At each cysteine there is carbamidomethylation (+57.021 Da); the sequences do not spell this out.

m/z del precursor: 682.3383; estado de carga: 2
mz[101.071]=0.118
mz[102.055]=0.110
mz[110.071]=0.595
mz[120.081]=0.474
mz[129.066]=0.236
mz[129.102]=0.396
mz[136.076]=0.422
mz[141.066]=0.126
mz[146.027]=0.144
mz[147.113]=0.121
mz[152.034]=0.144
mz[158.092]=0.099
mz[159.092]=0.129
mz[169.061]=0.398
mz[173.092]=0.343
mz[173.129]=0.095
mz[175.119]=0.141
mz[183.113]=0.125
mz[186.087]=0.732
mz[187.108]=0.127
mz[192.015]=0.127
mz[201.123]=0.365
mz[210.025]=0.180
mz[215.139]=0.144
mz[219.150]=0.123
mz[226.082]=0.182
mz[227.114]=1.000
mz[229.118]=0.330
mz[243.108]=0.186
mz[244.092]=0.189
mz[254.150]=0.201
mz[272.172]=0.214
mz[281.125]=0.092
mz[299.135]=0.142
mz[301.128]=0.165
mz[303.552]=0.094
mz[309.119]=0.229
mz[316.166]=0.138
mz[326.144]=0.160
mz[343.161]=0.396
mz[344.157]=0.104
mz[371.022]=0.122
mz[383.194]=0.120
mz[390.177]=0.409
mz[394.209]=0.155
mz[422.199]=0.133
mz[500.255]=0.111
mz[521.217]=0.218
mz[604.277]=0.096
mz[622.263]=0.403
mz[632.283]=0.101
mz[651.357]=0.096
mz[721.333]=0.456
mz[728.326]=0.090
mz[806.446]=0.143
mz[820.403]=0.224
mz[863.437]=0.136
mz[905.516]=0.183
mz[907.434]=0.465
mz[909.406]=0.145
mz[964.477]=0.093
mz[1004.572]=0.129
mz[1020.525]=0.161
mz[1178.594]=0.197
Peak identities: 227.114 (y2 +HA), 390.177 (y3 +Y), 521.217 (y4 +M), 622.263 (y5 +T), 721.333 (y6 +V), 820.403 (y7 +V), 907.434 (y8 +S), 1020.525 (y9 +L), 1178.594 (y11 +GT), 186.087 (b2 +GQ), 243.108 (b3 +G), 344.157 (b4 +T), 169.061 (b2-NH3), 226.082 (b3-NH3), 326.144 (b4-H2O), 158.092 (a2), 173.129 (internal LS-CO), 183.113 (internal LS-H2O), 187.108 (internal SV), 201.123 (internal LS), 215.139 (internal TL), 301.128 (internal YH), 101.071 (Q immonium), 110.071 (H immonium), 136.076 (Y immonium)
Plausible peptides:
1. GQGTLSVVTMYHA (99%)
Modified residues: none
Chemical formula: C59H94N16O19S
Cleavages seen: 10 of 12
Precursor neutral mass: 1362.662 Da
Peptide ends: one end was not made by the enzyme
Residues the ladder does not order: G1-Q2, H12-A13

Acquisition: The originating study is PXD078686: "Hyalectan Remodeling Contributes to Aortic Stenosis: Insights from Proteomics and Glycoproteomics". This sample is of Homo sapiens origin. The sample: material: aortic valve leaflet; extract: 4 M guanidine hydrochloride extract (core matrisome), deglycosylated. Proteins were cut into peptides with trypsin. Note that the data were acquired on Q Exactive HF with HCD fragmentation.